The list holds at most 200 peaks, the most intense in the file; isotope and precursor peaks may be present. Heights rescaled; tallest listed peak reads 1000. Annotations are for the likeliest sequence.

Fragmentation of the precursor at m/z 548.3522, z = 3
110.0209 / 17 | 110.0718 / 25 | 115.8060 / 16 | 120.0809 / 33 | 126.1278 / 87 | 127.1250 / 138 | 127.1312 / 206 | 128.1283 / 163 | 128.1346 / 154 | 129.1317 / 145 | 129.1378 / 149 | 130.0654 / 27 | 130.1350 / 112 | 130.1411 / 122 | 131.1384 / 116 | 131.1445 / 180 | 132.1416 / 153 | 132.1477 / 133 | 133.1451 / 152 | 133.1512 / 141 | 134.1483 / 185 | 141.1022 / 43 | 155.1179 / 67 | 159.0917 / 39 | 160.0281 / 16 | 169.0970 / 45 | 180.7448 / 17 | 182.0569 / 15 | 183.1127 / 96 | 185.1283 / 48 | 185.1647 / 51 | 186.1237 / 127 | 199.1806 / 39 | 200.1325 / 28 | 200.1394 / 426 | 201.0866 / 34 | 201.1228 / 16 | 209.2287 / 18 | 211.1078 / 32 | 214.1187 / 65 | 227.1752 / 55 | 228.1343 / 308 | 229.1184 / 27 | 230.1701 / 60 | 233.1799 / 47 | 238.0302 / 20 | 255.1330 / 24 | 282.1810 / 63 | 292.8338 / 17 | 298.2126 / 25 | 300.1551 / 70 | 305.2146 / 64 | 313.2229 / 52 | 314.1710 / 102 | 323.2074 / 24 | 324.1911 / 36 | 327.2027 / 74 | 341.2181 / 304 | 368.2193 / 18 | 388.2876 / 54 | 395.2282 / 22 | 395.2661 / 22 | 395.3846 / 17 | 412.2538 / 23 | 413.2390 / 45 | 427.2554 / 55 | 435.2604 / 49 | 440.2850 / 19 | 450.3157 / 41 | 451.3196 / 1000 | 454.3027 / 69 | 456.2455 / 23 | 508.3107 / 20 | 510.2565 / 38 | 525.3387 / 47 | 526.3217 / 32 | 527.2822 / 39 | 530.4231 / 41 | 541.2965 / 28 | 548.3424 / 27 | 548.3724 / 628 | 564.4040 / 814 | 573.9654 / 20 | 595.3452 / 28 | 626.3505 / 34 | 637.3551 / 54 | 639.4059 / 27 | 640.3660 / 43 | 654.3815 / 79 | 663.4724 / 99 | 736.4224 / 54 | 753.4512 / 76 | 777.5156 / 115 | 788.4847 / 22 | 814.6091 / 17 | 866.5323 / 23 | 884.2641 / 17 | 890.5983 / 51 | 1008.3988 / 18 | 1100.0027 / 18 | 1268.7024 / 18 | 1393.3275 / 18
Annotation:
ion	m/z
tag reporter	126.1278
tag reporter	127.1250
tag reporter	127.1312
tag reporter	128.1283
tag reporter	128.1346
tag reporter	129.1317
tag reporter	129.1378
tag reporter	130.1350
tag reporter	130.1411
tag reporter	131.1384
tag reporter	131.1445
tag reporter	132.1416
tag reporter	132.1477
tag reporter	133.1451
tag reporter	133.1512
tag reporter	134.1483
internal-LA	185.1283
internal-NV-CO	186.1237
internal-LL-CO	199.1806
a2	200.1394
internal-AE	201.0866
internal-EV-CO	201.1228
b2-NH3	211.1078
internal-NV	214.1187
internal-LL	227.1752
b2	228.1343
internal-EV	229.1184
internal-LLA	298.2126
internal-AEV	300.1551
whole tag	305.2146
a3	313.2229
internal-LAE	314.1710
b3-H2O	323.2074
b3-NH3	324.1911
internal-VIN	327.2027
b3	341.2181
internal-LAEV	413.2390
internal-LLAE	427.2554
internal-INVI	440.2850
y1	451.3196
b4	454.3027
internal-EVIN	456.2455
b5-NH3	508.3107
b5	525.3387
y2	564.4040
b6-NH3	637.3551
b6	654.3815
y3	663.4724
b7-NH3	736.4224
b7	753.4512
y4	777.5156
b8	866.5323
y5	890.5983
Possible sequences:
1. NLLLAEVINVIK[TMTpro], very strong, 99%
Monoisotopic mass: 1642.0354 Da; Mass error: -0.4 ppm; Cleavages seen: 10 of 11; Source protein: 4-aminobutyrate aminotransferase, mitochondrial (ABAT, A0A9F2R4H2); Position in protein: 393-404; Protein's organism: Python bivittatus; Observed mass: 1642.035 Da; Order taken from the database: N1-L2

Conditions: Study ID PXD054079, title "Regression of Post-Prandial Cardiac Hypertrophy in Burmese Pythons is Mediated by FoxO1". Sample organism: Python bivittatus. Recorded for this sample: material: heart ventricle tissue; mixed: pooled feeding timepoints (TMT multiplex). Enzyme used for proteolysis: trypsin. Acquisition was done on Q Exactive HF-X. Note that fragments of known charge are reported as if singly charged.